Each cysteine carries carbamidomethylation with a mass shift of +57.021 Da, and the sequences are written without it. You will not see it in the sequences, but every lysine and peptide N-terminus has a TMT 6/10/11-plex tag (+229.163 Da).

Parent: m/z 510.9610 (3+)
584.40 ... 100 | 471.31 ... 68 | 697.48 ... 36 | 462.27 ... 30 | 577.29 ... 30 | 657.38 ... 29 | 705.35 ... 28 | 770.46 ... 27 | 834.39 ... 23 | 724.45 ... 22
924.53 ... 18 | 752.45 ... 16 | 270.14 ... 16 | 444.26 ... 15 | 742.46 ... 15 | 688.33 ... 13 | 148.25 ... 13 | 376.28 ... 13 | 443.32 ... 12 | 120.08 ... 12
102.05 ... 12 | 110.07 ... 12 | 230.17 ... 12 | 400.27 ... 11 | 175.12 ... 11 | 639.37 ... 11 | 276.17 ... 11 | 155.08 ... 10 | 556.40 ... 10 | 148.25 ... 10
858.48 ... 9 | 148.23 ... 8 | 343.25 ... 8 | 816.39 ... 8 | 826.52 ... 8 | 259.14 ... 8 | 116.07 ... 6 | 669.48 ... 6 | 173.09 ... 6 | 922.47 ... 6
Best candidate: IGALLEQDSVTR, 99%
Modifications: only the fixed ones | Chemical formula: C63[13C]4H116N17[15N]O22 | Backbone bonds with an ion: 10 of 11 | Protein match: ADP-ribosylhydrolase ARH3 (ADPRS, A0ABI7ZRU0) | Residues: 253-264 | Protein's organism: Felis catus | Observed mass: 1529.861 Da | Residues the ladder does not order: S9-V10
Labelled peaks: imm(E) (102.05) | y1 (175.12) | intact tag (230.17) | y2-NH3 (259.14) | y2 (276.17) | b1 (343.25) | b2 (400.27) | a3 (443.32) | y4 (462.27) | b3 (471.31) | a4 (556.40) | y5 (577.29) | b4 (584.40) | a5 (669.48) | y6-NH3 (688.33) | b5 (697.48) | y6 (705.35) | y7-H2O (816.39) | b6 (826.52) | y7 (834.39)

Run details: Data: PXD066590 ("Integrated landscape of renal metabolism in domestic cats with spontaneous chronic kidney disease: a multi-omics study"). The sample originates from Felis catus. Recorded for this sample: material: kidney medulla. The proteins underwent trypsin digestion. These spectra were measured on Orbitrap Fusion Lumos.